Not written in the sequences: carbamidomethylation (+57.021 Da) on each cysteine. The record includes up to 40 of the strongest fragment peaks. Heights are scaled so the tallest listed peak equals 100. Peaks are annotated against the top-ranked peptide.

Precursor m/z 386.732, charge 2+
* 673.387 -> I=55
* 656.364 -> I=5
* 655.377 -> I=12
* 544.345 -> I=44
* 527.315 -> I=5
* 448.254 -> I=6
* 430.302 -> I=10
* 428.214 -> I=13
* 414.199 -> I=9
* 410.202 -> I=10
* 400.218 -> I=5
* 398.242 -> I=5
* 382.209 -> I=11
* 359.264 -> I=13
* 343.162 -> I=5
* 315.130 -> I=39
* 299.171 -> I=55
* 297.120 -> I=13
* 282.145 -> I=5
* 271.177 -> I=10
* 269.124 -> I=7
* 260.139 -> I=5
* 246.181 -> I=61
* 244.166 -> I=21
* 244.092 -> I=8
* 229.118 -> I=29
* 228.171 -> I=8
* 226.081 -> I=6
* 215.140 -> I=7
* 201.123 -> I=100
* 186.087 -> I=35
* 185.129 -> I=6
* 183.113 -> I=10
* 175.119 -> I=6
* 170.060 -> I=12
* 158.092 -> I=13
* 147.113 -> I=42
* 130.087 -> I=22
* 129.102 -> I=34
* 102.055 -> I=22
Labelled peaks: 147.11 = y1, 246.18 = y2, 359.26 = y3, 430.30 = y4, 544.35 = y5, 673.39 = y6, 229.12 = b2, 343.16 = b3, 414.20 = b4, 129.10 = y1-18, 130.09 = y1-17, 228.17 = y2-18, 527.32 = y5-17, 655.38 = y6-18, 656.36 = y6-17, 201.12 = a2, 158.09 = int NA-28, 185.13 = int AI, 186.09 = int NA, 226.08 = int EN-18, 244.09 = int EN, 297.12 = int ENA-18, 299.17 = int NAI, 315.13 = int ENA, 398.24 = int NAIV, 428.21 = int ENAI, 102.06 = imm. E
ID: VENAIVK, probability 99%
PTMs: none | Calculated monoisotopic mass: 771.4491 Da | Cleavages seen: 6 of 6 | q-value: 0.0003 | Measured neutral mass: 771.449 Da | Stretches of unproven order: none

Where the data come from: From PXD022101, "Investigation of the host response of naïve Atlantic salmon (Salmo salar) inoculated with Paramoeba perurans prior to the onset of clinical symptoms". Organism: Salmo salar. The sample: material: blood serum. Proteins were proteolysed with trypsin. These are HCD spectra acquired on Q Exactive.